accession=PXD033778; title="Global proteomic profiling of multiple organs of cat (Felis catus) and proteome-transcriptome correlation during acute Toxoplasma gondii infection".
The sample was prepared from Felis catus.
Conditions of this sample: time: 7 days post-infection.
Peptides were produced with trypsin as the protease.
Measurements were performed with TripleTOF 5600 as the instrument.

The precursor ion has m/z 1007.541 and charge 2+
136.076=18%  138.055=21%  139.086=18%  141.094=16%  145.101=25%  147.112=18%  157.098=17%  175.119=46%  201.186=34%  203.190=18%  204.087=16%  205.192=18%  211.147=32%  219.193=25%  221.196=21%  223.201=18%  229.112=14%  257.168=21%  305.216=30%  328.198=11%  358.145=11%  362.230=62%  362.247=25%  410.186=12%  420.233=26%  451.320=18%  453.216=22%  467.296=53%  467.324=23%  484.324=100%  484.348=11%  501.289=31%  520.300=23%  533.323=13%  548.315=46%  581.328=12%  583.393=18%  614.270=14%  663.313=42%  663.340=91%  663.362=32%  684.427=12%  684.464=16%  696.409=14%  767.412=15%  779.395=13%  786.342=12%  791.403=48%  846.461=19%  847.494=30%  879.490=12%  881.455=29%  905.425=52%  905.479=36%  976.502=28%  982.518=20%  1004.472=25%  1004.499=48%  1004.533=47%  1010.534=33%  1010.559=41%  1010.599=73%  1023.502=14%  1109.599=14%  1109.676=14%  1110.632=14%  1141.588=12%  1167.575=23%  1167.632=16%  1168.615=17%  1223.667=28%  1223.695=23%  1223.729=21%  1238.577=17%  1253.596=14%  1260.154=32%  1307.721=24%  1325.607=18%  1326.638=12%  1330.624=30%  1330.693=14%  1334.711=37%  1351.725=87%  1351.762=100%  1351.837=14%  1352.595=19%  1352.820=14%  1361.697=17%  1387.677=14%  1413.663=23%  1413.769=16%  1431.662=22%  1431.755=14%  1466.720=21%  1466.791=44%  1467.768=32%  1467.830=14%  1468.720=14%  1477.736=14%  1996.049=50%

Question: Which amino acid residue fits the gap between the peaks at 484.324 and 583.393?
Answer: A difference of 99.069 is observed; it matches valine (V), residue mass 99.068.

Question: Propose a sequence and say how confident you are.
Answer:
1. (+304.21)-GWDQNVYYTVPLVR	very high, 99%

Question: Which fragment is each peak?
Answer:
y1: 175.12
y4: 484.32
y5: 583.39
y6: 684.43
y7: 847.49
y8: 1010.56
y10: 1223.67
y11: 1351.73
y12: 1466.79
b1: 362.23
b2: 548.32
b3: 663.34
b4: 791.40
b5: 905.43
b6: 1004.50
b7: 1167.58
b8: 1330.62
b9: 1431.66
y4-NH3: 467.30
y11-NH3: 1334.71
b9-H2O: 1413.66
a6: 976.50
immonium Y: 136.08

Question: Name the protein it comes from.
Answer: NIPSNAP domain-containing protein (NIPSNAP1, A0ABI7ZCK1), residues 301 to 314.

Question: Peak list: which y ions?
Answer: y1, y4, y5, y6, y7, y8, y10, y11 and y12.

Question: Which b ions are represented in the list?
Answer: b1, b2, b3, b4, b5, b6, b7, b8 and b9.

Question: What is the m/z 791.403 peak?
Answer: m/z 791.403 is labelled b4, which refers to the first 4 residues (GWDQ), charge 1+.